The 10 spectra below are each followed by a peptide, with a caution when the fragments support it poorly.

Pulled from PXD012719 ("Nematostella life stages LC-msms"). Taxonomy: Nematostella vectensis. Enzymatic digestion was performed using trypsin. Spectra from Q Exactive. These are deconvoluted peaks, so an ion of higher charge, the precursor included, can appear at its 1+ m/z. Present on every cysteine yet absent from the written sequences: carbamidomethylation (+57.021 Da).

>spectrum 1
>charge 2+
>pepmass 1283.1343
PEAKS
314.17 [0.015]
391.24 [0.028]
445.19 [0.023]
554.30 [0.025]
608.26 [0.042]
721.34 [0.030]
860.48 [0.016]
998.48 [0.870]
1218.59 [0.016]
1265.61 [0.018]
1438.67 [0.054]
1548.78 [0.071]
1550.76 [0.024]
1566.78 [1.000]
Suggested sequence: LSEDYLKKFSLAPN[Deamidated]FTEEEFR via the M+1 peak
Reliability: uncertain, 55%
Identified fragments:
| m/z | ion |
|---|---|
| 445.19 | b4 |
| 608.26 | b5 |
| 721.34 | b6 |

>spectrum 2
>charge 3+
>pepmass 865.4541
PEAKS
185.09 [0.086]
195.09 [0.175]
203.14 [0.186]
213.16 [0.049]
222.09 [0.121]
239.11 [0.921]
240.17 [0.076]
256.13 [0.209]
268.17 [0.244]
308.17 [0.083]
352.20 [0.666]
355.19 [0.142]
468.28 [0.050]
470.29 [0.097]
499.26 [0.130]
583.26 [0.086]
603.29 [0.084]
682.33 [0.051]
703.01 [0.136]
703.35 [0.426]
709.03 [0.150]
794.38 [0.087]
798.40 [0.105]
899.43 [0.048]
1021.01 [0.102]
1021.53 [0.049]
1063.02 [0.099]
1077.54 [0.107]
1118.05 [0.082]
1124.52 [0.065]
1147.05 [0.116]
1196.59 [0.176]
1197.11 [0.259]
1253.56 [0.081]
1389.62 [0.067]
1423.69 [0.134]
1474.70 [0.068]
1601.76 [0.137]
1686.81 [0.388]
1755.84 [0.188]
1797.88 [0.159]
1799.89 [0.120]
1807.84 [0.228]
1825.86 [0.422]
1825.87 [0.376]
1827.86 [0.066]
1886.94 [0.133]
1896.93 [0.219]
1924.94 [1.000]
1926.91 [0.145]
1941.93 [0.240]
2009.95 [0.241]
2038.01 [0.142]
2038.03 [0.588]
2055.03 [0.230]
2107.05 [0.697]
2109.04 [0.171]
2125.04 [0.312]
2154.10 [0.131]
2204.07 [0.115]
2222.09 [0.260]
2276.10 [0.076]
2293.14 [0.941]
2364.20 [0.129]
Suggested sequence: THIFTGNTDQHHIVSHVISPAVIA
Reliability: secure, 99%
Modifications: none | Organism: Nematostella vectensis
Identified fragments:
| m/z | ion |
|---|---|
| 185.09 | internal SP |
| 203.14 | y2 |
| 213.16 | internal IV |
| 239.11 | b2 |
| 256.13 | internal SPA |
| 268.17 | internal PAV |
| 352.20 | b3 |
| 355.19 | internal SPAV |
| 470.29 | y5 |
| 499.26 | b4 |
| 1063.02 | b19++ |
| 1147.05 | b21++ |
| 1196.59 | b22++ |
| 1389.62 | b12 |
| 1601.76 | b14 |
| 1797.88 | a16 |
| 1807.84 | b16-H2O |
| 1825.87 | b16 |
| 1896.93 | a17 |
| 1924.94 | b17 |
| 2038.03 | b18 |
| 2107.05 | b19-H2O |
| 2125.04 | b19 |
| 2204.07 | b20-H2O |
| 2222.09 | b20 |
| 2276.10 | b21-NH3 |
| 2293.14 | b21 |

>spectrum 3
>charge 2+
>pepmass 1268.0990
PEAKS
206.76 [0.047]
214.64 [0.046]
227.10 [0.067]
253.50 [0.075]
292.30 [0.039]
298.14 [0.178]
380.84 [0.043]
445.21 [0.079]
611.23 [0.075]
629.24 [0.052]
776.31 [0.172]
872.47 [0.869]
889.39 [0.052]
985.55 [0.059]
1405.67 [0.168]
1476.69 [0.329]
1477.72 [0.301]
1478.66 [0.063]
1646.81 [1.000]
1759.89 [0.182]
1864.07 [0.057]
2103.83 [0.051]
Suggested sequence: ESDPEAFIGIACEMIPLEVVCR
Reliability: probable, 90%
Modifications: only the fixed ones | Organism: Nematostella vectensis
Identified fragments:
| m/z | ion |
|---|---|
| 227.10 | internal PE |
| 298.14 | internal PEA |
| 445.21 | internal PEAF |
| 611.23 | b6-H2O |
| 629.24 | b6 |
| 776.31 | b7 |
| 872.47 | y7 |
| 889.39 | b8 |
| 985.55 | y8 |
| 1405.67 | y11 |
| 1476.69 | y12 |
| 1646.81 | y14 |
| 1759.89 | y15 |

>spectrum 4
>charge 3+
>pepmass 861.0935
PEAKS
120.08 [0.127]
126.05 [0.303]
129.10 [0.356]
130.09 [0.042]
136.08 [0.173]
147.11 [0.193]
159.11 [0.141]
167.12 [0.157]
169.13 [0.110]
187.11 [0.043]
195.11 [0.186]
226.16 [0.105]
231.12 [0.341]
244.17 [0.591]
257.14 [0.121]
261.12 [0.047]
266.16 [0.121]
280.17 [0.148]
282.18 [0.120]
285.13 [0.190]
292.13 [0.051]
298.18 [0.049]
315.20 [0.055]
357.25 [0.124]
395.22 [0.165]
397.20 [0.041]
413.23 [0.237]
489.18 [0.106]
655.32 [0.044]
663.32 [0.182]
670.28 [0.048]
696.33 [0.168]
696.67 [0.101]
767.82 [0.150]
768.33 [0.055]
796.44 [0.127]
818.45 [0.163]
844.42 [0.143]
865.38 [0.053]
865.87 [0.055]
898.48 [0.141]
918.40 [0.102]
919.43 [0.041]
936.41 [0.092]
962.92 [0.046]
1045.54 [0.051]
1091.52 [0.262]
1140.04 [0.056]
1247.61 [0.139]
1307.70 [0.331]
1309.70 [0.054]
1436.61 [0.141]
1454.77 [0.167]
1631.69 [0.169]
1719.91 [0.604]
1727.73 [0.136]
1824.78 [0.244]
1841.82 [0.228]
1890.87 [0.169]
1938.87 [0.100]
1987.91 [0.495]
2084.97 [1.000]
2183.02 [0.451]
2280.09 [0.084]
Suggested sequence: EQQHGPTSAPVTVSDFPTQAWAPK via the M+2 peak
Reliability: probable, 90%
Modifications: none | Organism: Nematostella vectensis
Identified fragments:
| m/z | ion |
|---|---|
| 120.08 | F immonium |
| 129.10 | y1-H2O |
| 130.09 | y1-NH3 |
| 147.11 | y1 |
| 226.16 | y2-H2O |
| 244.17 | y2 |
| 298.18 | y3-NH3 |
| 315.20 | y3 |
| 865.38 | b8 |
| 898.48 | y8 |
| 918.40 | b9-H2O |
| 936.41 | b9 |
| 1045.54 | y9 |
| 1247.61 | y11 |

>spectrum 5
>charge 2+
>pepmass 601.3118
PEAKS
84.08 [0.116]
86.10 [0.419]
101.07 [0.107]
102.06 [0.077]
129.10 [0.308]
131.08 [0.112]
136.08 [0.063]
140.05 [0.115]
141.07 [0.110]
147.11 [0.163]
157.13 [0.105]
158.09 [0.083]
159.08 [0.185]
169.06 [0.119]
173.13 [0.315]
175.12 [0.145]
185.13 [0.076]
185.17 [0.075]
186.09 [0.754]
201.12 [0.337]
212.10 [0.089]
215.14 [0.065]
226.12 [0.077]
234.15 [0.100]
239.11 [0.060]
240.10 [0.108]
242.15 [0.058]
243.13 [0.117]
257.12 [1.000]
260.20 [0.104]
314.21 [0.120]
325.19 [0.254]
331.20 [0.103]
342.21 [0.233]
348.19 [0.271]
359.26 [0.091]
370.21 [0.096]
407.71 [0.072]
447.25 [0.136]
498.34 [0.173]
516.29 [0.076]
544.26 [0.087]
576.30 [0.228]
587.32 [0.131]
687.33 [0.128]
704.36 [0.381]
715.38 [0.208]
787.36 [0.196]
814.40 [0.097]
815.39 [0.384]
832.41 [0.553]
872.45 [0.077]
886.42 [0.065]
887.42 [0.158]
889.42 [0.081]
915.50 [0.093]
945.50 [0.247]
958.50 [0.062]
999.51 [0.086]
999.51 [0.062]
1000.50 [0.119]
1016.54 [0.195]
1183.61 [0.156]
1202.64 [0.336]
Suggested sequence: TVIVQDMHTR via the M+2 peak
Reliability: uncertain, 55%
Identified fragments:
| m/z | ion |
|---|---|
| 86.10 | L/I immonium |
| 101.07 | Q immonium |
| 158.09 | y1-NH3 |
| 173.13 | a2 |
| 175.12 | y1 |
| 201.12 | b2 |
| 314.21 | b3 |
| 544.26 | y4 |
| 787.36 | y6 |
| 886.42 | y7 |
| 999.51 | y8 |
| 1000.50 | y8 isotope |

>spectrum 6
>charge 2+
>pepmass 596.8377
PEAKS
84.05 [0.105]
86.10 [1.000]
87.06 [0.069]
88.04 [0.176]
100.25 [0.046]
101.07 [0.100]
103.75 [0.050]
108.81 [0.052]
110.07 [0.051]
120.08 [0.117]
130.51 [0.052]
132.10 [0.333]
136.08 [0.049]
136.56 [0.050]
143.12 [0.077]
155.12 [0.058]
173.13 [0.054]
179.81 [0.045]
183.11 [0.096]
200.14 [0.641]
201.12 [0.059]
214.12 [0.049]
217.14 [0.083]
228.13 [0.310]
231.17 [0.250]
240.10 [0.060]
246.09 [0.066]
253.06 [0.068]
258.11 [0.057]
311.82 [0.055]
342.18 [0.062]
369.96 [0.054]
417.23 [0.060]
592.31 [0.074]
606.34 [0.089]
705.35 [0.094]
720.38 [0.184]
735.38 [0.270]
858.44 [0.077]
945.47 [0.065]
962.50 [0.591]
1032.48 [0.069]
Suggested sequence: NINIHQLEVL
Reliability: secure, 99%
Modifications: none | Organism: Nematostella vectensis
Identified fragments:
| m/z | ion |
|---|---|
| 84.05 | E-H2O immonium |
| 86.10 | L/I immonium |
| 87.06 | a1 |
| 101.07 | Q immonium |
| 110.07 | H immonium |
| 132.10 | y1 |
| 200.14 | a2 |
| 228.13 | b2 |
| 231.17 | y2 |
| 342.18 | b3 |
| 417.23 | b7++ |
| 720.38 | b6 |
| 962.50 | b8 |

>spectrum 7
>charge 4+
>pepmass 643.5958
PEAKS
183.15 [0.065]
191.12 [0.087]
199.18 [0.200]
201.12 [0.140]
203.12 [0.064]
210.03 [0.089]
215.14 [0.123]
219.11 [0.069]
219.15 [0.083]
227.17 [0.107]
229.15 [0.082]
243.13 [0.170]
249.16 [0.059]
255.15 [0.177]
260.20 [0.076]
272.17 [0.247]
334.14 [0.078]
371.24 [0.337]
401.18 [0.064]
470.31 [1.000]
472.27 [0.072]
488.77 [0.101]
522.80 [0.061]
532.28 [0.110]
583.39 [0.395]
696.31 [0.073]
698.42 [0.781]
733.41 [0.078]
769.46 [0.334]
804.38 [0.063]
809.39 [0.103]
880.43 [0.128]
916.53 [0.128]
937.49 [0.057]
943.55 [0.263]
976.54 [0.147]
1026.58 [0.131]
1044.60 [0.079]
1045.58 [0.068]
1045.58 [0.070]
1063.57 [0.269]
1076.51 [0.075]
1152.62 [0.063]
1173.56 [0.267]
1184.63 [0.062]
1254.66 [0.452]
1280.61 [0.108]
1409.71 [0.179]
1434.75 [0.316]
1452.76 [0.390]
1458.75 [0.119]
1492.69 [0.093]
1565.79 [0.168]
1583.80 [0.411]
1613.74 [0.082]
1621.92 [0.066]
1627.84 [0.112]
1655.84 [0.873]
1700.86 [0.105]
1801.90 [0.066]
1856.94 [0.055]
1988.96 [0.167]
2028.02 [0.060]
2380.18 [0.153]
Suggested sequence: FVKPAFDQHIAPTMAFADIVVPR via the M+1 peak
Reliability: secure, 99%
Modifications: none | Organism: Nematostella vectensis
Identified fragments:
| m/z | ion |
|---|---|
| 191.12 | internal AF-CO |
| 219.11 | internal AF |
| 219.15 | a2 |
| 255.15 | y2-NH3 |
| 272.17 | y2 |
| 334.14 | internal AFD |
| 371.24 | y3 |
| 401.18 | internal APTM |
| 470.31 | y4 |
| 583.39 | y5 |
| 696.31 | internal PAFDQH |
| 698.42 | y6 |
| 769.46 | y7 |
| 916.53 | y8 |
| 1254.66 | b11 |
| 1434.75 | b13-H2O |
| 1452.76 | b13 |
| 1565.79 | b14-H2O |
| 1583.80 | b14 |
| 1801.90 | b16 |

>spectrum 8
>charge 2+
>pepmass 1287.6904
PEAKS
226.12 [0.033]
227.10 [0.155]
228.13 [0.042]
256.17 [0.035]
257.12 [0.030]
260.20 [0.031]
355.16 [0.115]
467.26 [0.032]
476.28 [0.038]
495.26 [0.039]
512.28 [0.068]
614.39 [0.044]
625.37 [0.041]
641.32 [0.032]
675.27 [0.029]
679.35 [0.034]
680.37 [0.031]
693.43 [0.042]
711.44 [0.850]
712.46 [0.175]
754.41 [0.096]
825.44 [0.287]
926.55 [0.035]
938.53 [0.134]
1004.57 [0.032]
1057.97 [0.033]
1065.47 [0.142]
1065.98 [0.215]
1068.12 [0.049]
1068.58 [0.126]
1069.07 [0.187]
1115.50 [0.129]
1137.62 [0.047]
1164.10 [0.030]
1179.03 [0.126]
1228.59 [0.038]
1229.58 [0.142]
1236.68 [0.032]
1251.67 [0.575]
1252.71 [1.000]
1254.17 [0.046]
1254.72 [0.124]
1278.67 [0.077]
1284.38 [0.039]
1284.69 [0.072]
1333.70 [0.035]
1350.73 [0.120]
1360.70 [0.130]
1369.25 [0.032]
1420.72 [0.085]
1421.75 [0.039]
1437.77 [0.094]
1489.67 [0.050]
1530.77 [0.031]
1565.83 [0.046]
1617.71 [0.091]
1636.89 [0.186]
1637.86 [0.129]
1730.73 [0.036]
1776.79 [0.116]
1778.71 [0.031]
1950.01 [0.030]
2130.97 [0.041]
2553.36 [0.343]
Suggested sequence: IAAGQAIEAIAQSVPQWEPPGLTVK
Reliability: probable, 90%
Modifications: none | Organism: Nematostella vectensis
Identified fragments:
| m/z | ion |
|---|---|
| 256.17 | b3 |
| 257.12 | internal AGQ |
| 495.26 | b6-NH3 |
| 512.28 | b6 |
| 614.39 | y6 |
| 625.37 | b7 |
| 693.43 | y7-H2O |
| 711.44 | y7 |
| 754.41 | b8 |
| 825.44 | b9 |
| 938.53 | b10 |
| 1137.62 | b12 |
| 1251.67 | y11 |
| 1333.70 | y12-NH3 |
| 1350.73 | y12 |
| 1420.72 | y13-NH3 |
| 1437.77 | y13 |
| 1565.83 | y14 |
| 1636.89 | y15 |
| 1950.01 | y18 |

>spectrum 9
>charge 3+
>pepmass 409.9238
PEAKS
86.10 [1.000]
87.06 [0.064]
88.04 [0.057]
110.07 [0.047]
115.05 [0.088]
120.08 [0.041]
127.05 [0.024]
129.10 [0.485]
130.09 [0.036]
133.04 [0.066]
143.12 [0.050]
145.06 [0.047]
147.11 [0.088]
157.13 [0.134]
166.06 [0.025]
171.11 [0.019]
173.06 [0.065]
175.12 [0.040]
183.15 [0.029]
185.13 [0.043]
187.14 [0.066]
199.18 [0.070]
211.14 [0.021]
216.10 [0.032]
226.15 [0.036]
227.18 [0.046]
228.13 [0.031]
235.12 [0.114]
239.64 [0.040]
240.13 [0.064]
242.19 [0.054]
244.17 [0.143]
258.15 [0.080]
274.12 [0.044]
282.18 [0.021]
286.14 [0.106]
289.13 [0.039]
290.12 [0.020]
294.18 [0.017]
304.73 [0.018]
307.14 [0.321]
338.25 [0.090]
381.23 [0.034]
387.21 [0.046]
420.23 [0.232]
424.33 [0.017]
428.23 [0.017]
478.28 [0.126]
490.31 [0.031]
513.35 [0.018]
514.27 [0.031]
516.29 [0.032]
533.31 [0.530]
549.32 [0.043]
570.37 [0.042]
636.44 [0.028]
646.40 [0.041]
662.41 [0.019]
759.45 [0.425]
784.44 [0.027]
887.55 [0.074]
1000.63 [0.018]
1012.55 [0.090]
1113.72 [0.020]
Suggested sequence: [Carbamyl]-ALLKPLAPHPK
Reliability: probable, 85%
Modifications: carbamylation on the N-terminus | Organism: Nematostella vectensis
Identified fragments:
| m/z | ion |
|---|---|
| 86.10 | L/I immonium |
| 87.06 | a1 |
| 110.07 | H immonium |
| 115.05 | b1 |
| 129.10 | y1-H2O |
| 130.09 | y1-NH3 |
| 147.11 | y1 |
| 226.15 | b4-H2O++ |
| 228.13 | b2 |
| 239.64 | y4++ |
| 244.17 | y2 |
| 282.18 | internal PLA |
| 381.23 | y3 |
| 478.28 | y4 |
| 516.29 | internal PLAPH |
| 549.32 | y5 |
| 759.45 | y7 |
| 887.55 | y8 |
| 1000.63 | y9 |
| 1113.72 | y10 |

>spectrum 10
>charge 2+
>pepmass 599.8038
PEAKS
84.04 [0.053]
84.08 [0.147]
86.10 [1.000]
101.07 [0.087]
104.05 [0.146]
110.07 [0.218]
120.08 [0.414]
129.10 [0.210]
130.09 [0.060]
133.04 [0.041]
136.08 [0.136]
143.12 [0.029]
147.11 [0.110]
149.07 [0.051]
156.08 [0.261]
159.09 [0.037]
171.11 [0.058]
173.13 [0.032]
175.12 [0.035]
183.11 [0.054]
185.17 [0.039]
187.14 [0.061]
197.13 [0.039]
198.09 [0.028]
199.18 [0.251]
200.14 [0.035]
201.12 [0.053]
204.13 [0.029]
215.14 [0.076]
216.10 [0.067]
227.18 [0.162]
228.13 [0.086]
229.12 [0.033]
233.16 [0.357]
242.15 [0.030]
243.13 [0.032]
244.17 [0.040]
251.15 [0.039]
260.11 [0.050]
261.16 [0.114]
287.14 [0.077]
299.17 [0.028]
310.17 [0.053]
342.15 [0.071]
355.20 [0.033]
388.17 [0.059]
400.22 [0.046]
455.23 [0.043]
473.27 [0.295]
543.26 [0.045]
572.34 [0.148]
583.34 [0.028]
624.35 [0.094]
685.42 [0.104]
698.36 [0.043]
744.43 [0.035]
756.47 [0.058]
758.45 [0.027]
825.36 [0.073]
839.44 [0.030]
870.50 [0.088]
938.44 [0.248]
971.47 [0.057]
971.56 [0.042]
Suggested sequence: FILEQEEYK
Reliability: uncertain, 45%
Identified fragments:
| m/z | ion |
|---|---|
| 84.04 | E-H2O immonium |
| 84.08 | K-NH3 immonium |
| 86.10 | L/I immonium |
| 101.07 | Q immonium |
| 120.08 | F immonium |
| 129.10 | y1-H2O |
| 130.09 | y1-NH3 |
| 136.08 | Y immonium |
| 147.11 | y1 |
| 233.16 | a2 |
| 261.16 | b2 |
| 310.17 | y2 |
| 825.36 | y6 |
| 938.44 | y7 |